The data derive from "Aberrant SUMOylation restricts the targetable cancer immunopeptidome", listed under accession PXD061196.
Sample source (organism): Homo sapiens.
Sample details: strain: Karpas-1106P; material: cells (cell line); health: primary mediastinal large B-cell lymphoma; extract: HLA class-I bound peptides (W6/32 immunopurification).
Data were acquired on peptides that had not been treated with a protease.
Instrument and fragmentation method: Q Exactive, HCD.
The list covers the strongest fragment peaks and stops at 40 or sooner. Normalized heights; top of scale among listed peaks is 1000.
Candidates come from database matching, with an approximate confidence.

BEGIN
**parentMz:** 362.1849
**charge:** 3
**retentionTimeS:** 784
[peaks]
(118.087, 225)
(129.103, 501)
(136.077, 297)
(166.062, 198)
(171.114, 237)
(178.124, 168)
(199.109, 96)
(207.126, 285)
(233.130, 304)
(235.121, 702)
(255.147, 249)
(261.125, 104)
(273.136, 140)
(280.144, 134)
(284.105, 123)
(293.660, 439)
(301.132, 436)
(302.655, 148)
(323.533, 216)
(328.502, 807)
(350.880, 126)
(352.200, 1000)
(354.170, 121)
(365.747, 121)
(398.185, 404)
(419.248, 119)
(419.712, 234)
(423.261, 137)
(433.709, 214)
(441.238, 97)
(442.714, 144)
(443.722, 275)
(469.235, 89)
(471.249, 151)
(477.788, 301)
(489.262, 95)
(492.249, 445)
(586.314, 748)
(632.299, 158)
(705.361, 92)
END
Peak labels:
y1: 118.087
y2: 255.147
y3: 352.200
y4: 489.262
y5: 586.314
y5^2: 293.660
y7^2: 443.722
y8^2: 492.249
y8^3: 328.502
b2: 199.109
y4-H2O: 471.249
a2: 171.114
int PYH: 398.185
int HPHP: 469.235
int PYHPH: 632.299
imm Y: 136.077
Proposed peptides: {"TPYHPHPHV": "99%"}
Monoisotopic mass: 1083.5250 Da
Share of listed intensity explained: 53%
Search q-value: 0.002
Order not fixed by the main ion series: Y3-H4